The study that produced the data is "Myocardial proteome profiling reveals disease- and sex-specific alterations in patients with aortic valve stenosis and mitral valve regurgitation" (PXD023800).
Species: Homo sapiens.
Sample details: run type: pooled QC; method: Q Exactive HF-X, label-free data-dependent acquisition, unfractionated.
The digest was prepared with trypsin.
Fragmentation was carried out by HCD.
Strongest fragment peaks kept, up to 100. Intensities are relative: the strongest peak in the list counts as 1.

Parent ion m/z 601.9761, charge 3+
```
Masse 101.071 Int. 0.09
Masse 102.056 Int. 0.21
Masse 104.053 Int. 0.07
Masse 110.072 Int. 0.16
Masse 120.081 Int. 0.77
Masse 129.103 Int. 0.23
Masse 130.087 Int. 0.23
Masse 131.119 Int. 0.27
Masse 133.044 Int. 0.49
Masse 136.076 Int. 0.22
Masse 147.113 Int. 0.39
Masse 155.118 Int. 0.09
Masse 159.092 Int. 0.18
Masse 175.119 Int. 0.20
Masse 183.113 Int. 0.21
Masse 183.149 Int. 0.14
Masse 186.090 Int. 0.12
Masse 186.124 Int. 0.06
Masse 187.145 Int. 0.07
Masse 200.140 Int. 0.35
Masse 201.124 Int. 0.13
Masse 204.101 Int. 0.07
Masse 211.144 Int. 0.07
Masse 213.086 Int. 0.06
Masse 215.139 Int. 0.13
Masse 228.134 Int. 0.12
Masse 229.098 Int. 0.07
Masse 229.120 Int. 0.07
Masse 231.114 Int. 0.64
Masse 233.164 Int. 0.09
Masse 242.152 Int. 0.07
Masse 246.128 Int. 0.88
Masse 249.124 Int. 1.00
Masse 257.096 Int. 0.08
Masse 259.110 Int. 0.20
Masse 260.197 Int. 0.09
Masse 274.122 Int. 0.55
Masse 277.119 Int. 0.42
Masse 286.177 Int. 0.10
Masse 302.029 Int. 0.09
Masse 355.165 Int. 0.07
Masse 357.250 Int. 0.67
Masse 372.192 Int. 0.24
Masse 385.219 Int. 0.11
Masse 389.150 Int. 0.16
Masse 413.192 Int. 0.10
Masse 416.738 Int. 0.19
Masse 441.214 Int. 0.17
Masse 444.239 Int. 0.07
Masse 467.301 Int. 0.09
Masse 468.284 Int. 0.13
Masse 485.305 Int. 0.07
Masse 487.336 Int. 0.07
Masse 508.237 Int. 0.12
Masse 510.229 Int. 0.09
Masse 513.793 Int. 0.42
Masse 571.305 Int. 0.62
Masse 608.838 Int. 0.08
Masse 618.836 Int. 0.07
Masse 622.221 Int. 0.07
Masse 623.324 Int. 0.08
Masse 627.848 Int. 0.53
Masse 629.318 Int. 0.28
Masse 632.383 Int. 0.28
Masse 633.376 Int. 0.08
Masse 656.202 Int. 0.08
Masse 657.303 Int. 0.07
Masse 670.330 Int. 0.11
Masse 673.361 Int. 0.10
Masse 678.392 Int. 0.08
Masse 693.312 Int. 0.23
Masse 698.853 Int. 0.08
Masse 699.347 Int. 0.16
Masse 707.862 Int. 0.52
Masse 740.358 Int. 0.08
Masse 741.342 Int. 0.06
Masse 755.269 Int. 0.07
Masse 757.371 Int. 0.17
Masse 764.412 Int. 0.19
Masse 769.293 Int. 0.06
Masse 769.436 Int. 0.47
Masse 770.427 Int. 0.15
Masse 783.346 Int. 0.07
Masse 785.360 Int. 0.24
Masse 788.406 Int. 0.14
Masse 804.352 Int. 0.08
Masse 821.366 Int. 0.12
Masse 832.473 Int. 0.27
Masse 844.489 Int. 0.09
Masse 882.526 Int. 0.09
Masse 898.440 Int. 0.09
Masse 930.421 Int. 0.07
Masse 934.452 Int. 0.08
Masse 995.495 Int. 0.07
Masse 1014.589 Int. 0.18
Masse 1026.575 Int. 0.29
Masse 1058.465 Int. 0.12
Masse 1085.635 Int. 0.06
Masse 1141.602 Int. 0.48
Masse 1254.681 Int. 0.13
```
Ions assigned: y1 at 147.113 | y2 at 260.197 | y3 at 357.250 | y4 at 485.305 | y5 at 632.383 | y6 at 769.436 | y6^2 at 385.219 | y7 at 882.526 | y9 at 1026.575 | y9^2 at 513.793 | y10 at 1141.602 | y10^2 at 571.305 | y11 at 1254.681 | y11^2 at 627.848 | y12^2 at 707.862 | b2 at 277.119 | y1-H2O at 129.103 | y1-NH3 at 130.087 | y4-H2O at 467.301 | y4-NH3 at 468.284 | y11-H2O^2 at 618.836 | y12-H2O^2 at 698.853 | y12-NH3^2 at 699.347 | b2-H2O at 259.110 | b3-H2O at 372.192 | a1 at 102.056 | a2 at 249.124 | SI-H2O internal at 183.113 | PL-CO internal at 183.149 | SI internal at 201.124 | PL internal at 211.144 | IN[Deamidated] internal at 229.120 | LC[Carbamidomethyl]-CO internal at 246.128 | LC[Carbamidomethyl] internal at 274.122 | C[Carbamidomethyl]IN[Deamidated] internal at 389.150 | HFQ internal at 413.192 | Imm-Q at 101.071 | Imm-H at 110.072 | Imm-F at 120.081 | Imm-C(cam) at 133.044
Match: EFLC[Carbamidomethyl]IN[Deamidated]GSIHFQPLK
Confidence: secure, 99%
Alternative assignments: none found
Mods: carbamidomethylation on C4 and deamidation on N6
Theoretical neutral mass: 1802.9025 Da
Precursor error: +2.2 ppm
Share of listed intensity explained: 61%
Bonds covered: 12 of 14
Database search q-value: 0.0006
Protein match: Titin (TTN, Q8WZ42)
Protein positions: 3813-3827
Organism: Homo sapiens